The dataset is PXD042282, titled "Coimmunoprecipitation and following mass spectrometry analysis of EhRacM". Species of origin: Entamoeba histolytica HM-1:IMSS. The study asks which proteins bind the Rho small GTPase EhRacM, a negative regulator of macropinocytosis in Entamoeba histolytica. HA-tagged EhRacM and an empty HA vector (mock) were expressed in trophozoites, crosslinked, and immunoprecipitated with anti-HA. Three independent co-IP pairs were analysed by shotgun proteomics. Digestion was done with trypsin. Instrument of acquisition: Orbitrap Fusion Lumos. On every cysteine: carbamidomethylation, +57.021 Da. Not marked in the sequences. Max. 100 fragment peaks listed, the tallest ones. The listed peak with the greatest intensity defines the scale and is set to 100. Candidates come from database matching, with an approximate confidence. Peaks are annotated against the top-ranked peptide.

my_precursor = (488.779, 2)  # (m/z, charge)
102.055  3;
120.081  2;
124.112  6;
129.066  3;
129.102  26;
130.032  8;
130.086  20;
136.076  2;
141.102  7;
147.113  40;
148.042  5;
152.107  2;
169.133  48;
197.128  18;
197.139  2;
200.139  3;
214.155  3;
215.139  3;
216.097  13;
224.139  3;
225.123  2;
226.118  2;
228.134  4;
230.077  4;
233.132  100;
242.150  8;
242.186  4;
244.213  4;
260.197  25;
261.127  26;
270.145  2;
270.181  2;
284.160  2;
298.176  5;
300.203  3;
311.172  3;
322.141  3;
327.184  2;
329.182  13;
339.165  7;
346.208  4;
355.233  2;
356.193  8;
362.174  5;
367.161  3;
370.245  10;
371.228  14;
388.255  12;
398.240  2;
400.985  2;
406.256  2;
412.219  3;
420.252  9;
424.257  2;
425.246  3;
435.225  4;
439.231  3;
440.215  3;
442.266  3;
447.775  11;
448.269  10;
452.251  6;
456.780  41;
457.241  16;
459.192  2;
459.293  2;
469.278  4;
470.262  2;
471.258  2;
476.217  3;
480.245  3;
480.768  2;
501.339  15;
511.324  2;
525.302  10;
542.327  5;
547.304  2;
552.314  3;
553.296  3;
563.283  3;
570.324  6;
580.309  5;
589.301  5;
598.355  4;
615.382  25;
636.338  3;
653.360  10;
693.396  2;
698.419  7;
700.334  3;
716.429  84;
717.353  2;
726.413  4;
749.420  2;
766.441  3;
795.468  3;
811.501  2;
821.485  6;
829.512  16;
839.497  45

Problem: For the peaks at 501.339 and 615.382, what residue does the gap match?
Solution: Delta = 114.043; match: asparagine (N) (residue mass 114.043).

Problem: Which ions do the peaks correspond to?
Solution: 147.113 is y1, 260.197 is y2, 388.255 is y3, 501.339 is y4, 615.382 is y5, 716.429 is y6, 829.512 is y7, 261.127 is b2, 362.174 is b3, 476.217 is b4, 589.301 is b5, 717.353 is b6, 129.102 is y1-H2O, 130.086 is y1-NH3, 242.186 is y2-H2O, 370.245 is y3-H2O, 371.228 is y3-NH3, 598.355 is y5-NH3, 698.419 is y6-H2O, 811.501 is y7-H2O, 406.256 is y7-H2O 2+, 197.128 is b2-CH4SO, 298.176 is b3-CH4SO, 412.219 is b4-CH4SO, 459.192 is b4-NH3, 525.302 is b5-CH4SO, 653.360 is b6-CH4SO, 700.334 is b6-NH3, 766.441 is b7-CH4SO, 233.132 is a2, 456.780 is prec-CH4SO 2+, 200.139 is int(NL-CO), 214.155 is int(LQ-CO), 215.139 is int(LT), 216.097 is int(TN), 228.134 is int(NL), 242.150 is int(LQ), 311.172 is int(LTN-H2O), 329.182 is int(LTN), 355.233 is int(LQI), 356.193 is int(NLQ), 442.266 is int(LTNL), 457.241 is int(TNLQ), 469.278 is int(NLQI)

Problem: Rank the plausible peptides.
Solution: M(ox)LTNLQIK (0.99)

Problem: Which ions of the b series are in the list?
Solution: b2, b3, b4, b5 and b6.